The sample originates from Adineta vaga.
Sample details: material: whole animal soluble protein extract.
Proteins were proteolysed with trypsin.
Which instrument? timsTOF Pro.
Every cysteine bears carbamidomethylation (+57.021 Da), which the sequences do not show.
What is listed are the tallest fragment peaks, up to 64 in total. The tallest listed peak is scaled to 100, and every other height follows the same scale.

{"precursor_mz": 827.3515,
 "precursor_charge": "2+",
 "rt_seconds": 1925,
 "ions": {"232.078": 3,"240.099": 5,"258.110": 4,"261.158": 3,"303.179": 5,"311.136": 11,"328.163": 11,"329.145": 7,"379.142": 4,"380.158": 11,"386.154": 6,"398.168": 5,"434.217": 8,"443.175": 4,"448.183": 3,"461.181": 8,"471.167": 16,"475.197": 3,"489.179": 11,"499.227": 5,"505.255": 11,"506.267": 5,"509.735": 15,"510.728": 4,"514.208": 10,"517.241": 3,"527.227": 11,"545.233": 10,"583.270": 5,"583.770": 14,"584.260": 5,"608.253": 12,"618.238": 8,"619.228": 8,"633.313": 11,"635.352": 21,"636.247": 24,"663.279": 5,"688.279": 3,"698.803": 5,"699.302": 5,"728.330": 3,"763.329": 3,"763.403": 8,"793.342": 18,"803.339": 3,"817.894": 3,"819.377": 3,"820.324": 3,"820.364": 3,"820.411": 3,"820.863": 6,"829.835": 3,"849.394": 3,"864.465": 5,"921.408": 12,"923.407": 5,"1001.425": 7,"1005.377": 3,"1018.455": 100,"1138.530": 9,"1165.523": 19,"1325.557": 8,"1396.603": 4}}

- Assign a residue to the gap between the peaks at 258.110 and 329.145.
  The step is 71.035; alanine (A) has residue mass 71.037 and matches it.

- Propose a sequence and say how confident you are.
  - EQACFPQCQAMQR	0.99

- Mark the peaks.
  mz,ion
1018.455,y(8)
636.247,b(5)
1165.523,y(9)
793.342,y(6)
471.167,b(4)-H2O
509.735,y(8)²⁺
921.408,y(7)
608.253,a(5)
505.255,y(4)
633.313,y(5)
311.136,b(3)-H2O
489.179,b(4)
514.208,internal PQCQ
1325.557,y(10)
461.181,a(4)
618.238,b(5)-H2O
434.217,y(3)
619.228,b(5)-NH3
1001.425,y(8)-NH3
329.145,b(3)
699.302,y(11)²⁺ 13C
240.099,b(2)-H2O
698.803,y(11)²⁺
663.279,y(10)²⁺
583.270,y(9)²⁺
303.179,y(2)
258.110,b(2)
379.142,internal ACF
1396.603,y(11)
232.078,internal AC

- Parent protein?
  Uncharacterized protein (XAT740_LOCUS17544, A0A814MZE0, Adineta ricciae), residues 208 to 220 (not unique: other genes encoding it, 8).